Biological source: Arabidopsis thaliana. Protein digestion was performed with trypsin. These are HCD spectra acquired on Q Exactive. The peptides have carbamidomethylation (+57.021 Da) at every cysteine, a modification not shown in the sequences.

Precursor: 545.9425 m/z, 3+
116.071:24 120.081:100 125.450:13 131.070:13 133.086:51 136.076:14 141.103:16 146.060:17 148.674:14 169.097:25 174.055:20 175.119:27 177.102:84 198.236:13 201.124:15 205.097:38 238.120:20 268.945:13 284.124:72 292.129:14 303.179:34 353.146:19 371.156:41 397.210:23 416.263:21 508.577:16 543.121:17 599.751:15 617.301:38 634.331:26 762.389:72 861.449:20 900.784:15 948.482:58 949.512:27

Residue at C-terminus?
R, arginine.

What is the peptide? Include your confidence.
GFSPADISVQW[+31.9898]LQR, 90%

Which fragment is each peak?
immonium F 120.081, int(PA-CO) 141.103, int(PA) 169.097, y1 175.119, a2 177.102, int(IS) 201.124, b2 205.097, int(PAD) 284.124, b3 292.129, y2 303.179, int(SPAD) 371.156, int(PADI) 397.210, y3 416.263, y4-NH3 617.301, y4 634.331, y5 762.389, y7 948.482

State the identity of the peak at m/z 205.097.
The annotation at m/z 205.097 is b2, which stands for the first 2 residues (GF), charge 1+.